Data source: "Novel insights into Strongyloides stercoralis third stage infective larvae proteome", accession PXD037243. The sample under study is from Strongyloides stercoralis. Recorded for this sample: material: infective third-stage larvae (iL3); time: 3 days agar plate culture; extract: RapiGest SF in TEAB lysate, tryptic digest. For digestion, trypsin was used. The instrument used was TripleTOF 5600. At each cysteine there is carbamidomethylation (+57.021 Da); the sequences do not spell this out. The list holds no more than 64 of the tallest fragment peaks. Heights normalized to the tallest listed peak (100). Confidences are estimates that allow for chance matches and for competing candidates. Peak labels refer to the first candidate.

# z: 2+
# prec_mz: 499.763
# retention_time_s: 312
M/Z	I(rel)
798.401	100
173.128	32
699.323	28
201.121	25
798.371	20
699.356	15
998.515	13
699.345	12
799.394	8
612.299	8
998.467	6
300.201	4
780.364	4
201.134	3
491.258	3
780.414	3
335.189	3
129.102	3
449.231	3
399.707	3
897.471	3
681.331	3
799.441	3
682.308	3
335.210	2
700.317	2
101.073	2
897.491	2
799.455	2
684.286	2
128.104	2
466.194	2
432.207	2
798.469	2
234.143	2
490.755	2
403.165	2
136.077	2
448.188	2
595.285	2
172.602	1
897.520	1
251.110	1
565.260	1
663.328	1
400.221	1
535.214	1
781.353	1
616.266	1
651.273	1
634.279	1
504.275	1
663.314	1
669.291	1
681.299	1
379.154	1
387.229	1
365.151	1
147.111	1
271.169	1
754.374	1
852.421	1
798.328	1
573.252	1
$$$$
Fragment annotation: 129.102 is y1-18, 136.077 is immonium Y, 147.111 is y1, 173.128 is a2, 201.121 is b2, 234.143 is y2, 335.189 is y3, 387.229 is b4, 399.707 is y7(2+), 432.207 is y4-17, 449.231 is y4, 466.194 is int(SYNT), 490.755 is parent-18(2+), 612.299 is y5, 681.331 is y6-18, 682.308 is y6-17, 699.323 is y6, 798.401 is y7, 852.421 is b8, 897.471 is y8, 998.515 is parent
Match: TVVSYNTSK (99%)
Modifications: none
Molecular formula: C43H71N11O16
Matched intensity: 65%
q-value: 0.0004